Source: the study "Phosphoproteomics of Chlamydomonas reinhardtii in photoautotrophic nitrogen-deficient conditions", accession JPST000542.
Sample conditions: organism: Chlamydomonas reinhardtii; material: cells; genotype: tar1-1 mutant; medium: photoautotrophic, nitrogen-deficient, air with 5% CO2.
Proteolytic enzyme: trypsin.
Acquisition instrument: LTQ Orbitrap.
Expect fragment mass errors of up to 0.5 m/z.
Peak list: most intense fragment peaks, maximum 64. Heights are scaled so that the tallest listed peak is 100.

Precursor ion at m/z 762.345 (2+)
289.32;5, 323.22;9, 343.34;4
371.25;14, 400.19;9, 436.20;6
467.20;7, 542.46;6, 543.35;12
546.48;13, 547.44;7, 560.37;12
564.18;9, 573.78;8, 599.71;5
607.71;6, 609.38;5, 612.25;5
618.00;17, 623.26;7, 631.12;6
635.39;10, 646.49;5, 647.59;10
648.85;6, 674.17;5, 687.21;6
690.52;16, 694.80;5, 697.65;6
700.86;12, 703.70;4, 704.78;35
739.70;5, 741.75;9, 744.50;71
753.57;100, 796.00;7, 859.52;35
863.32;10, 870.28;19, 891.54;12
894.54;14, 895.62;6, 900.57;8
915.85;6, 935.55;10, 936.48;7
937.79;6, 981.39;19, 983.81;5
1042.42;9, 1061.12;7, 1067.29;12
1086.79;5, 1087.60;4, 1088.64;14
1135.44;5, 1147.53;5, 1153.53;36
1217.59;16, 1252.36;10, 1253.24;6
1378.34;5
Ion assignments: 343.34 a4; 371.25 b4; 436.20 y4; 543.35 b6; 564.18 y5; 753.57 p-H2O++; 859.52 b9; 894.54 y8; 895.62 y8 M+1; 981.39 y9; 1088.64 b11; 1135.44 y11-H2O; 1153.53 y11; 1217.59 b12
Candidate peptides:
* ASLVGDSTQTQESNS [very strong]
Chemical formula: C59H98N18O29; Backbone bonds with an ion: 7 of 14; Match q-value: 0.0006; Stretches of unproven order: A1-V4, G5-D6, T8-Q9, S13-S15